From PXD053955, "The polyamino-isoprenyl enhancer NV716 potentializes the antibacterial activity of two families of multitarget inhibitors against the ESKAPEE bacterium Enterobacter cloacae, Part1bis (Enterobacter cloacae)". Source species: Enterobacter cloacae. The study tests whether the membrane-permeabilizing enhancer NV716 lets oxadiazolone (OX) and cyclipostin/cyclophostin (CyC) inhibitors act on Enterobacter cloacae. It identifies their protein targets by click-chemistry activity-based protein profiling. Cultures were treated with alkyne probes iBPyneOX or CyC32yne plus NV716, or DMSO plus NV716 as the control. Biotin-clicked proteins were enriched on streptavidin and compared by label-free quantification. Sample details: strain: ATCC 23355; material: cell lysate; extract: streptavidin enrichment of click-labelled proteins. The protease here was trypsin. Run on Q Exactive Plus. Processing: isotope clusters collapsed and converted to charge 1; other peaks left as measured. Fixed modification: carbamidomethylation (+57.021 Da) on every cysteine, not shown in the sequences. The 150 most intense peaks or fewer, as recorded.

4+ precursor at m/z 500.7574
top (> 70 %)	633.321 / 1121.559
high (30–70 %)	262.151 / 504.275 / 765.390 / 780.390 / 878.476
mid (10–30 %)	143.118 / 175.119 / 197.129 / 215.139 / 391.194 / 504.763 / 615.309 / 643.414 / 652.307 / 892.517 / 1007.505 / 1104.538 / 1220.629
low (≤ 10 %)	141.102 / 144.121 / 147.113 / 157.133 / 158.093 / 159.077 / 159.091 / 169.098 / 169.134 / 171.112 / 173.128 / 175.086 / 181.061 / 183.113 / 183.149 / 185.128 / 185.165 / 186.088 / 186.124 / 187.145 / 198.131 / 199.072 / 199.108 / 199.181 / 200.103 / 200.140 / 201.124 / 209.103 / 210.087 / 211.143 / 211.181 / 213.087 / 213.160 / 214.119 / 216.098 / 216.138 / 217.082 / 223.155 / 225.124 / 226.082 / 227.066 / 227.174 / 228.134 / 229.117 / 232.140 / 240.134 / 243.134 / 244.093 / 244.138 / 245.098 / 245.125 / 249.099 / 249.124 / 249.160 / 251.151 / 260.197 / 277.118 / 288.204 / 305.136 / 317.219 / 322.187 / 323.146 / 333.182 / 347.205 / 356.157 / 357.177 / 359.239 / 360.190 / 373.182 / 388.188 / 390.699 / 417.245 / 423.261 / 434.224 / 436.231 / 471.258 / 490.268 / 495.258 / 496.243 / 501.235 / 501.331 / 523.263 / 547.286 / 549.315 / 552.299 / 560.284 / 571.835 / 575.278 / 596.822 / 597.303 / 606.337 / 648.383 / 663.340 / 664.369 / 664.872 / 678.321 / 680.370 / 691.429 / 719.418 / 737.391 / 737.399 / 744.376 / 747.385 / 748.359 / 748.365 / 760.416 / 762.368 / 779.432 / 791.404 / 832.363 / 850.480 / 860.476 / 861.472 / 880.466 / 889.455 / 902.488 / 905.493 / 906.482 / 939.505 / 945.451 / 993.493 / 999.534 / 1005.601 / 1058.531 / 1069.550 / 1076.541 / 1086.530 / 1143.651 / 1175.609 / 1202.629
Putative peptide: KQEHELIENVFELESR
Certainty: near certain, 99%
Modified residues: none; Calculated monoisotopic mass: 1999.0011 Da; Error: -0.3 ppm; Intensity explained: 61%; Residues the ladder does not order: K1-H4
Interpreted peaks: 158.093 -> y1-NH3, 175.119 -> y1, 186.124 -> NV-CO internal, 199.072 -> ES-H2O internal, 199.181 -> LI-CO internal, 214.119 -> NV internal, 215.139 -> EL-CO internal, 216.098 -> EN-CO internal, 217.082 -> ES internal, 225.124 -> EL-H2O internal, 226.082 -> EN-H2O internal, 227.174 -> LI internal, 240.134 -> b2-NH3, 243.134 -> EL internal, 244.093 -> EN internal, 244.138 -> EL internal isotope, 245.098 -> EN internal isotope, 245.125 -> y2-NH3, 249.124 -> FE-CO internal, 262.151 -> y2, 277.118 -> FE internal, 357.177 -> IEN internal, 373.182 -> y3-H2O, 390.699 -> y6^2, 391.194 -> y3, 495.258 -> b8-H2O^2, 504.275 -> y4, 523.263 -> b4, 615.309 -> y5-H2O, 633.321 -> y5, 652.307 -> b5, 737.399 -> a6, 747.385 -> b6-H2O, 748.365 -> b6-NH3, 765.390 -> b6, 780.390 -> y6, 850.480 -> a7, 878.476 -> b7, 993.493 -> y8, 1104.538 -> b9-NH3, 1121.559 -> b9, 1202.629 -> b10-H2O, 1220.629 -> b10